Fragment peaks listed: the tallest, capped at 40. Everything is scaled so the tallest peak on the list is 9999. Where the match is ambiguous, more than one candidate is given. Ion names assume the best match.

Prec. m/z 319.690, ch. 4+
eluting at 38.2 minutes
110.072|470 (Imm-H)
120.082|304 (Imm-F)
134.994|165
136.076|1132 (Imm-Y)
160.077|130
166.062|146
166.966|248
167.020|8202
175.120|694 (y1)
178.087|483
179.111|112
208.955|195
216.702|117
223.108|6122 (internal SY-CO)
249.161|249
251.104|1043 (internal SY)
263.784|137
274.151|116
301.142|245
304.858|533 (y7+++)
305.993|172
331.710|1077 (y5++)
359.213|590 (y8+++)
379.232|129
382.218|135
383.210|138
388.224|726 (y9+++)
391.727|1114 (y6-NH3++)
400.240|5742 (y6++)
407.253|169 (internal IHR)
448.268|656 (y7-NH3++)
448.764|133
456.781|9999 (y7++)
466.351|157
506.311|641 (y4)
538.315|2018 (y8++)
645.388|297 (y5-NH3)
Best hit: LSYIHRLAFR - firm, 99%
Modified residues: none
Chemical formula: C60H94N18O13
Matched intensity: 74%
Protein: Leucine-rich repeat neuronal protein 1 (LRRN1, Q6UXK5)
Protein positions: 325-334
Taxon: Homo sapiens

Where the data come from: Species of origin: Homo sapiens. The protein sample was treated with trypsin for digestion. Fragmentation | HCD.